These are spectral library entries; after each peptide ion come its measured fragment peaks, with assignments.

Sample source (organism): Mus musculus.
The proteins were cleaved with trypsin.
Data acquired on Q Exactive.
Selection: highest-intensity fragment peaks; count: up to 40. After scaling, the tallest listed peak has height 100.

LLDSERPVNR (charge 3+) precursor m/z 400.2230
120.0733	32	?
129.1019	39	?
130.0835	11	?
136.0752	22	?
147.1124	16	?
158.0917	19	y1-17
175.1186	58	y1
183.1129	17	?
199.1801	86	a2
201.1231	16	?
227.1754	16	b2
260.1959	6	?
278.1534	8	?
321.1944	15	y5^2
343.1859	22	?
346.1817	25	?
350.1924	20	?
372.1983	40	?
420.7190	7	y7-17^2
429.2326	69	b4
445.2512	30	?
457.2500	20	?
458.3045	7	?
463.7796	6	?
469.7996	34	?
478.2355	9	y8-17^2
483.7956	24	?
485.2827	30	y4
486.7461	95	y8^2
526.3406	100	?
531.2865	9	?
538.2695	6	?
540.3315	14	?
543.2885	77	y9^2
556.2814	18	?
570.3371	22	?
573.3076	81	?
588.2904	30	?
602.3226	20	?
686.3917	19	?
ID confidence: firm